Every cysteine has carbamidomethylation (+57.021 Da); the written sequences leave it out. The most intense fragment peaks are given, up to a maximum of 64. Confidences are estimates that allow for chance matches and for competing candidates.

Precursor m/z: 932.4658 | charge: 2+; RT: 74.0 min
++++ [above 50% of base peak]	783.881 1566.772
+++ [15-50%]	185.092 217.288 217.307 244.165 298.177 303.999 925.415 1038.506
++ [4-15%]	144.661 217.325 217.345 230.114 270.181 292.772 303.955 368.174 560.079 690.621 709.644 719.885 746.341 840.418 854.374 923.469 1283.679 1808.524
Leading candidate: (ac)-AAIPSSGSLIATHDYYR (90%)
Formula: C83H126N22O27
Calculated mass: 1862.9163 Da
Intensity explained: 57%
Cleavages seen: 5 of 16
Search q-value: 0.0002
Protein: Pancreatic progenitor cell differentiation and proliferation factor A (ppdpfa, Q6PFP3)
Location: 2-18
Protein's organism: Danio rerio
Neutral mass: 1862.917 Da
What each peak is:
185.092: b2
270.181: a3
298.177: b3
783.881: y14^2+
840.418: y15^2+
854.374: y6
923.469: precursor-18^2+
925.415: y7
1038.506: y8
1566.772: y14

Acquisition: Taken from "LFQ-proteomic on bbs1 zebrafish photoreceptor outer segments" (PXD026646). Species of origin: Danio rerio. The protease here was trypsin. Recorded with HCD fragmentation (instrument: Q Exactive HF).